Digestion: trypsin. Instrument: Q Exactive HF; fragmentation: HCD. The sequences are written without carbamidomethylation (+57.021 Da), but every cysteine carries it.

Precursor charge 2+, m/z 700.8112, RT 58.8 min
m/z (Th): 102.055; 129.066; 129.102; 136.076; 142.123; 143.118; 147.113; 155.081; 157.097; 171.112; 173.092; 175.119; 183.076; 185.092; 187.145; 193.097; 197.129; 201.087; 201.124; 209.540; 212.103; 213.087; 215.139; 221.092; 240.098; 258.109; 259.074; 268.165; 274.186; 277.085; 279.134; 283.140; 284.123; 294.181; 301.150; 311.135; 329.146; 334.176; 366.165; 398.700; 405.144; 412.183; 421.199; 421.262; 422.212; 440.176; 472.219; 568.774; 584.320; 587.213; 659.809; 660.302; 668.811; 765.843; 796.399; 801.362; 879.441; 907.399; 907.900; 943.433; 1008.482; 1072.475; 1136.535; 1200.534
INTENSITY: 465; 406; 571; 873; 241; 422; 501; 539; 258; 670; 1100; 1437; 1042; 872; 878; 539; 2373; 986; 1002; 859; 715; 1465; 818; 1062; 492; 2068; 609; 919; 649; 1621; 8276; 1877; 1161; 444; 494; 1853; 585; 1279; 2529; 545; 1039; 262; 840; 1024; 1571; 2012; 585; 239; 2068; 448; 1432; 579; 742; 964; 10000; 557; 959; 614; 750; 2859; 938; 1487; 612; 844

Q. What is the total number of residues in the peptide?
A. Peptide length = 12 residues.

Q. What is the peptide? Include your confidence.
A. EAGAEM(ox)PDYFVR, 0.99

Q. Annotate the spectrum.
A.
102.055	a1
129.066	AG internal
136.076	imm. Y
173.092	a2
175.119	y1
183.076	b2-H2O
185.092	PD-CO internal
201.087	b2
213.087	PD internal
240.098	b3-H2O
258.109	b3
259.074	EM(ox)-H2O internal
274.186	y2
277.085	EM(ox) internal
301.150	a4
311.135	b4-H2O
329.146	b4
398.700	y6++
405.144	GAEM(ox) internal
440.176	b5-H2O
472.219	y7++
584.320	y4
587.213	b6-H2O
668.811	p-CH4SO++
796.399	y6
879.441	y7-CH4SO
943.433	y7
1008.482	y8-CH4SO
1072.475	y8
1136.535	y10-CH4SO
1200.534	y10